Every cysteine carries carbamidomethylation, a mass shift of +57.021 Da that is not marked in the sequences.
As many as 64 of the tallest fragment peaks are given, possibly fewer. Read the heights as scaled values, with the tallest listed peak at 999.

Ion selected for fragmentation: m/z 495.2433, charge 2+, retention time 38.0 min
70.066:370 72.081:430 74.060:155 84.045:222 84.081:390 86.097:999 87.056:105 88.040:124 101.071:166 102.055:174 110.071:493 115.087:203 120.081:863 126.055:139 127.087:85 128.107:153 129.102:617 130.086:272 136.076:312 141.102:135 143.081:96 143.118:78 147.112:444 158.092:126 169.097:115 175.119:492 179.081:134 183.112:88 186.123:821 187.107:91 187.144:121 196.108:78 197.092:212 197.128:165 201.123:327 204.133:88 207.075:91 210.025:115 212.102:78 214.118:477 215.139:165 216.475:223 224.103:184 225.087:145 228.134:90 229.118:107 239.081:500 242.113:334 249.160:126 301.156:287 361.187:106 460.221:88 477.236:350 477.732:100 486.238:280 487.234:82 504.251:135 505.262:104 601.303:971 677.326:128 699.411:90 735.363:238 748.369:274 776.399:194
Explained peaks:
m/z 175.119: y1
m/z 504.251: y4
m/z 601.303: y5
m/z 301.156: y5++
m/z 748.369: y6
m/z 242.113: b2
m/z 486.238: b4
m/z 158.092: y1-NH3
m/z 224.103: b2-H2O
m/z 225.087: b2-NH3
m/z 143.081: a1
m/z 214.118: a2
m/z 361.187: a3
m/z 460.221: int(FPNT)
m/z 70.066: imm P
m/z 74.060: imm T
m/z 84.045: imm Q-NH3
m/z 87.056: imm N
m/z 101.071: imm Q
m/z 120.081: imm F
Likeliest peptide: (ac)-QAFPNTNR (confidence 0.45)
Neutral mass: 988.472 Da

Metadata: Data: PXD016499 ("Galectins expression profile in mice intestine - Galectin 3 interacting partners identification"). Origin (species): Mus musculus. Sample details: strain: C57BL/6; material: jejunum enterocytes. The digestion used trypsin. Dissociation method: HCD.